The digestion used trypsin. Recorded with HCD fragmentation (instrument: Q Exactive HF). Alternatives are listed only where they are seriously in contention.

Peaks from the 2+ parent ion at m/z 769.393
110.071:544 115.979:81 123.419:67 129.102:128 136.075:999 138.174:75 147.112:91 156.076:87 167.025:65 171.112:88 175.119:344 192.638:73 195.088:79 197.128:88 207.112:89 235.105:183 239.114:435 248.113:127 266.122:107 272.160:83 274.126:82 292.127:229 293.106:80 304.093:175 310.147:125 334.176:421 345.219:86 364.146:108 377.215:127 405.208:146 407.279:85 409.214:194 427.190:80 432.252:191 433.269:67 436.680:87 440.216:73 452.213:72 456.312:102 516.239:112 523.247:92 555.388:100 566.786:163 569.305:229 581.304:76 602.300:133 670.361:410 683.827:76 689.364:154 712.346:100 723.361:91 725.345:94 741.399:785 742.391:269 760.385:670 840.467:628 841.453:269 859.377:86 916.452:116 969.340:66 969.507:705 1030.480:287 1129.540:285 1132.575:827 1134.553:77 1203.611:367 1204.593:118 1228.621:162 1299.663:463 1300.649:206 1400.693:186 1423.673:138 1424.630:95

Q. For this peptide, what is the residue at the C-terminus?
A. That is arginine (R).

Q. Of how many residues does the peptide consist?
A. Residue count: 14.

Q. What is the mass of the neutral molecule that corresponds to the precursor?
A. Using (m/z − 1.00728) × 2, the mass is 1536.771 Da.

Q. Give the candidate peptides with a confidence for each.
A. HTAVVNSFTGVYSR
Estimated probability: 99%

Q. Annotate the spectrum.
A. 110.071 immonium H | 136.075 immonium Y | 175.119 y1 | 239.114 b2 | 272.160 internal-TAV | 310.147 b3 | 405.208 internal-FTGV | 409.214 b4 | 581.304 y5 | 760.385 prec-18(2+) | 916.452 y8 | 1030.480 y9 | 1129.540 y10 | 1228.621 y11 | 1299.663 y12 | 1400.693 y13